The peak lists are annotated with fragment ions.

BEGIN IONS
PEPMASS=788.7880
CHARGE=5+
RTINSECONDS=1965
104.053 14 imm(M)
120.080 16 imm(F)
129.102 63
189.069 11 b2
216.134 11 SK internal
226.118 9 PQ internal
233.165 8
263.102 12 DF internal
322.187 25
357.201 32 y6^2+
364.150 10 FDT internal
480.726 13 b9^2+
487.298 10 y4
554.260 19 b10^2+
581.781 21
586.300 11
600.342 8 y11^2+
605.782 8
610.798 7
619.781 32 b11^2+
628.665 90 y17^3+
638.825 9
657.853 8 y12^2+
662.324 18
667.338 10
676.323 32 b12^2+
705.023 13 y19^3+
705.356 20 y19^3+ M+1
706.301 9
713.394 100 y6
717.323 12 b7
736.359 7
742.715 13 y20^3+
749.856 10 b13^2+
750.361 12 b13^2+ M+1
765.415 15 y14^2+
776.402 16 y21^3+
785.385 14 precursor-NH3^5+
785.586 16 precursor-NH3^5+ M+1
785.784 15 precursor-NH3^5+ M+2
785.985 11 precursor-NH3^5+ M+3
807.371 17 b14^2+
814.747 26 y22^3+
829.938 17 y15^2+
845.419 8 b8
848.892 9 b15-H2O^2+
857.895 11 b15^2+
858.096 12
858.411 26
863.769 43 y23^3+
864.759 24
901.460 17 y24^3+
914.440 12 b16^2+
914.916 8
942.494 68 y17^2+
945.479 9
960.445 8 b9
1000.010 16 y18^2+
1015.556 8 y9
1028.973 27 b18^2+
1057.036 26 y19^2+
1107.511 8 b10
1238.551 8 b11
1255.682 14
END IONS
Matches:
1. MGVKDADKDFMIFDTLNDPQESKDLASSKPELQAR (0.99)
Modifications: none
Molecular formula: C169H271N45O59S2
Mass error: +0.2 ppm
Bond coverage: 20 of 34
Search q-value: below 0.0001
Source protein: Sulfatase (Amuc_0451, B2UNH7)
Location: 495-529
Neutral mass: 3938.904 Da

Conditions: Sample species: Akkermansia muciniphila ATCC BAA-835. Experimental condition: strain: MucT (ATCC BAA-835); material: cells; medium: basal medium; treatment: vehicle control; time: 21 h. The protease used was trypsin. Instrument = Orbitrap Exploris 480; fragmentation = HCD.